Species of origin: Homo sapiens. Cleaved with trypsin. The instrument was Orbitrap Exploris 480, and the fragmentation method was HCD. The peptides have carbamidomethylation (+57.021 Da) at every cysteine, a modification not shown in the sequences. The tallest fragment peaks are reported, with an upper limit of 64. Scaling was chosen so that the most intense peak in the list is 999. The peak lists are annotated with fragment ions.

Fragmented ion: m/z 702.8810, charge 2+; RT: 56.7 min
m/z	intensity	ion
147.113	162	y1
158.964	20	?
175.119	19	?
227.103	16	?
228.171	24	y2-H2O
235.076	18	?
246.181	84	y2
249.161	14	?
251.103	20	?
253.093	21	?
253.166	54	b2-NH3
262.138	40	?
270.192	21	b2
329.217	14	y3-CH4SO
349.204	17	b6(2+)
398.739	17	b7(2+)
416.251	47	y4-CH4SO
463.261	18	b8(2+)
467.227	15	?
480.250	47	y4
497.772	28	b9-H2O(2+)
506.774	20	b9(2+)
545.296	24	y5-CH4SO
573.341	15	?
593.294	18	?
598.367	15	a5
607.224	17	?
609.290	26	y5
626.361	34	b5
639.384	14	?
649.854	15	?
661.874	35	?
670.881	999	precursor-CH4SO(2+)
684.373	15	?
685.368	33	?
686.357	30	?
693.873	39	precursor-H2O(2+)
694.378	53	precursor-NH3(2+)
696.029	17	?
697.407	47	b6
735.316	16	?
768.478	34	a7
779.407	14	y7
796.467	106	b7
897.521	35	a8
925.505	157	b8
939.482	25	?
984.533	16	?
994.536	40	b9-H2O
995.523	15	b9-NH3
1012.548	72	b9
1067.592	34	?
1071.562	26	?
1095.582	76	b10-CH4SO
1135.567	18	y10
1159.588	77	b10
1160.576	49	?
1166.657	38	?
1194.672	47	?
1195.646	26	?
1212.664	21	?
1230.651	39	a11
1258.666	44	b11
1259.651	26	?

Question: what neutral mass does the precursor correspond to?
Mass (neutral) 1403.747 Da, computed as (m/z − 1.00728) × 2.

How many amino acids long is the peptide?
The peptide has 12 residues.

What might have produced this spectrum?
LRVQEAVESM(ox)VK (prob. 0.99)

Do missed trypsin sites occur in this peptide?
Missed cleavage count: 1; located after R2.

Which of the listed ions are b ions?
b2, b5, b6, b7, b8, b9, b10 and b11.